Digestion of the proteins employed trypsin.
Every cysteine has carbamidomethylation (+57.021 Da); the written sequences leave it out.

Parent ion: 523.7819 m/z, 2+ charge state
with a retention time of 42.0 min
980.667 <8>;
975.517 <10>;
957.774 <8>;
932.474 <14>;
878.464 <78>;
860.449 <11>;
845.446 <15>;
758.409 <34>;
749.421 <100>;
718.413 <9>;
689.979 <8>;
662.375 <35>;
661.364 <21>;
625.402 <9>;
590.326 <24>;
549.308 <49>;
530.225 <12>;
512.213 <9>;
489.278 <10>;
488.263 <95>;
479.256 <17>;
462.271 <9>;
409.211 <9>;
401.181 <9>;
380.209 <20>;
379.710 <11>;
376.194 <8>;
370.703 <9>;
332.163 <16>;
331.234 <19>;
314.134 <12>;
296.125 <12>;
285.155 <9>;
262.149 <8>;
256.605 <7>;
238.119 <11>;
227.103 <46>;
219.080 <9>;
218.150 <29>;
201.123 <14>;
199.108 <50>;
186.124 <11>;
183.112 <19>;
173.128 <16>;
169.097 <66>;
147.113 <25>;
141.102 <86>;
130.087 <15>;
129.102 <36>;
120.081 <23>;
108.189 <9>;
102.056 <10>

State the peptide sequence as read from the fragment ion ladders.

At charge 2+, a precursor m/z of 523.7819 gives a neutral mass of 1045.549 Da.

Reading from the C-terminal end, the y series starts at water plus a proton (19.018):
y1 147.113: +128.095 = K
y2 218.150: +71.037 = A
y3 331.234: +113.084 = L/I
y4 462.271: +131.037 = M
y5 549.308: +87.037 = S
y7 749.421: +200.113 = perhaps L/I + S, or T + V (order unknown)
y8 878.464: +129.043 = E
y9 975.517: +97.053 = P
Taking the last y ion from MH+ leaves 71.04 = A

Combined: APE<200.113>SMLAK. These steps give only the mass of each gap. L is written for L/I.

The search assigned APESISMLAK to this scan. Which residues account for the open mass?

200.113 Da is SI, whose residues add up to 200.116.
The whole peptide comes to 1045.548 Da, against 1045.549 measured.

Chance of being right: 99%
Marked peaks:
749.421 y7
488.263 y9 2+
141.102 a2
878.464 y8
169.097 b2
199.108 int PE-CO
549.308 y5
227.103 int PE
129.102 y1-H2O
218.150 y2
147.113 y1
331.234 y3
479.256 y9-H2O 2+
332.163 int ISM
130.087 y1-NH3
201.123 y2-NH3
296.125 int PES-H2O
314.134 int PES
860.449 y8-H2O
975.517 y9
102.056 imm. E
462.271 y4
219.080 int SM